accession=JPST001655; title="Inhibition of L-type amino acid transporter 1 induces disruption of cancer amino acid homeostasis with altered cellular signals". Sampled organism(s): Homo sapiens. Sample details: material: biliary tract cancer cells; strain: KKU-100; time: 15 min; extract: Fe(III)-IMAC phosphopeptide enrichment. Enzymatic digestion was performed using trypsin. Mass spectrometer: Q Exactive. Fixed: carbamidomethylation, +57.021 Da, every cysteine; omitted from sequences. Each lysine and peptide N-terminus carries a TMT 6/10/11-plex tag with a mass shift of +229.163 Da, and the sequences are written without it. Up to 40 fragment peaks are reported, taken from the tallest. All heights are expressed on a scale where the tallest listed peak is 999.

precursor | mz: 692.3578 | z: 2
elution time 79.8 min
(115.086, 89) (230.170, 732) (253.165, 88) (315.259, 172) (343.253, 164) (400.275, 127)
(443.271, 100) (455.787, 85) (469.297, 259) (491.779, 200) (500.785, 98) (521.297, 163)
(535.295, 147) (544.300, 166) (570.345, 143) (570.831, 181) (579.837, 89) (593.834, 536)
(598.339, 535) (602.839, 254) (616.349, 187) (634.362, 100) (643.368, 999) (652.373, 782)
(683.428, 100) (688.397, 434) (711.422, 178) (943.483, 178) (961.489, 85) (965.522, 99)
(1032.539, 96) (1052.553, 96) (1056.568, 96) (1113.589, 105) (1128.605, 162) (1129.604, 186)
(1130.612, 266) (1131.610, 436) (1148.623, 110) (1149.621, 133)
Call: LGS[Phospho]EIRDSVV (0.80); else LGSEIRDS[Phospho]VV (0.20)
The peaks do not settle the modification site.
From protein: Semaphorin-4B (SEMA4B, Q9NPR2)
Protein positions: 828-837
Protein's organism: Homo sapiens
Precursor neutral mass: 1382.701 Da
Peak labels, assuming the first: 230.170 = whole tag; 315.259 = a1; 343.253 = b1; 400.275 = b2; 469.297 = b3-H3PO4; 491.779 = b7-H3PO4²⁺; 535.295 = b8-H3PO4²⁺; 598.339 = b4-H3PO4; 643.368 = prec-H3PO4²⁺; 688.397 = y6; 711.422 = b5-H3PO4; 943.483 = y9-H3PO4